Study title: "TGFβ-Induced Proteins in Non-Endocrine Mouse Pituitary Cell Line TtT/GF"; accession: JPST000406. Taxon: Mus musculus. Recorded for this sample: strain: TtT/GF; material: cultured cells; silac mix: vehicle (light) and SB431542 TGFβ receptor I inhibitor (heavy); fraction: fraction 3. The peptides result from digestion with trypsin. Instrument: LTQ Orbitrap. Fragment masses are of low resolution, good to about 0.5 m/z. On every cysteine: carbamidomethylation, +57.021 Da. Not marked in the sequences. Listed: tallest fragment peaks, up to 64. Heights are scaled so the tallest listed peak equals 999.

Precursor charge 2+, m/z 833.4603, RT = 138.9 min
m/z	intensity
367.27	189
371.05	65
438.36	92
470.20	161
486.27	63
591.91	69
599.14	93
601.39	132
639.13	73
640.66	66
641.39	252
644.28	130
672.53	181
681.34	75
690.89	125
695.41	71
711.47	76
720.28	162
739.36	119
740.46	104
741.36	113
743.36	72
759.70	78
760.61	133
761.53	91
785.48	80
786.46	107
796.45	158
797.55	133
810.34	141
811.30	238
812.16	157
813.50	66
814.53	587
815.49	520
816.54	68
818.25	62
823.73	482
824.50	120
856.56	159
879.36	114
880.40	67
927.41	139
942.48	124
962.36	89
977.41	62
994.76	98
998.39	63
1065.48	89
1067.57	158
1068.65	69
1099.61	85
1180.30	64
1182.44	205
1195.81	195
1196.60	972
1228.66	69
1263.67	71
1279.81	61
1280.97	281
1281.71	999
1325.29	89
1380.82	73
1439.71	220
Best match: RSEVVTLNVTEPPPK
Probability: 90%
Other contenders: n/a
Elemental formula: C73H124N20O24
Monoisotopic mass: 1664.9097 Da
Intensity explained: 10%
Bond coverage: 6 of 14
Protein: Fc receptor-like S, scavenger receptor (Fcrl2, Q91YK7)
Protein's organism: Mus musculus
Peak assignments:
  438.36 y4
  644.28 a6
  672.53 b6
  760.61 b14 2+
  785.48 b7
  977.41 y9-NH3
  994.76 y9
  998.39 b9
  1099.61 b10
  1228.66 b11